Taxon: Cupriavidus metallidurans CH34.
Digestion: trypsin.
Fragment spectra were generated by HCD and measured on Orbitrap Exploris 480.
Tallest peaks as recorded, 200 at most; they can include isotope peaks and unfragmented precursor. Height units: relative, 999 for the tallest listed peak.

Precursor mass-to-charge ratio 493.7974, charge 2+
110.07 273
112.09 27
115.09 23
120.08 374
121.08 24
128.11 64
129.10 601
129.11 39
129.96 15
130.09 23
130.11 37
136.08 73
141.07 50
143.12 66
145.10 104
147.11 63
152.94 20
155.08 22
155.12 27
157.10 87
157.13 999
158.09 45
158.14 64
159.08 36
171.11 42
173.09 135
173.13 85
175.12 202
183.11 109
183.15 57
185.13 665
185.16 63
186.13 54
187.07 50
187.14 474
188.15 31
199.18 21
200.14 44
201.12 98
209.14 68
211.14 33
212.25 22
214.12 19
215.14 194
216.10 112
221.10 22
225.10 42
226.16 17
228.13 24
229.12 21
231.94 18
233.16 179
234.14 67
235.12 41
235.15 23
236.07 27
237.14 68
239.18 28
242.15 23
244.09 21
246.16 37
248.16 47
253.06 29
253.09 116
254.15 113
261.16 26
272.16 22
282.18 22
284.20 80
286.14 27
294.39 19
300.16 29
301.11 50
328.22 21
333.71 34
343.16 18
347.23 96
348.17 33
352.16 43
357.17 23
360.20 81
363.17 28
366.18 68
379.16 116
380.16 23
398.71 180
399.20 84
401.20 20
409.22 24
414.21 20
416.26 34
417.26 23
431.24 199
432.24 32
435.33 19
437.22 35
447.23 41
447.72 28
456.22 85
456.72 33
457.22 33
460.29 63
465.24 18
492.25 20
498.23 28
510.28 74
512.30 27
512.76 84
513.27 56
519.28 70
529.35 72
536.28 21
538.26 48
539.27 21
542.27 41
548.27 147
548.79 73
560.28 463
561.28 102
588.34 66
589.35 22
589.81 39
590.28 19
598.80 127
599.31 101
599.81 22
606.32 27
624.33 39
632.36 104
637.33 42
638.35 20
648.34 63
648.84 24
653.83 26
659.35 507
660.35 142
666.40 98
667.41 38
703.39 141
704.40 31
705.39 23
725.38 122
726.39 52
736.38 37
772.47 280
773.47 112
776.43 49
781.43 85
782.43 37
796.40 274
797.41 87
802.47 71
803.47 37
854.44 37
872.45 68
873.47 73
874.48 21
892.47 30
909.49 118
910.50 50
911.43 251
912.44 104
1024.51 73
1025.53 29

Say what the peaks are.
mz,ion
147.11,y1 +K
248.16,y2 +T
347.23,y3 +V
519.28,y5 +GD
632.36,y6 +I
703.39,y7 +A
802.47,y8 +V
185.13,b2 +IA
284.20,b3 +V
129.10,y1-H2O
130.09,y1-NH3
157.13,a2
242.15,int(AVA)
286.14,int(IGD)
158.14,a2 isotope
186.13,b2 isotope
803.47,y8 isotope

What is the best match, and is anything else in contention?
{"IAVAIGDVTK": "99%"}
Probably co-isolated: ALVTALDHVEAGGAR, 3+, precursor 493.94. Ions: y1 175.12, y2 246.16, y4 360.20, y5 431.24, y6 560.28, y8 796.40, y9 911.43, y10 1024.51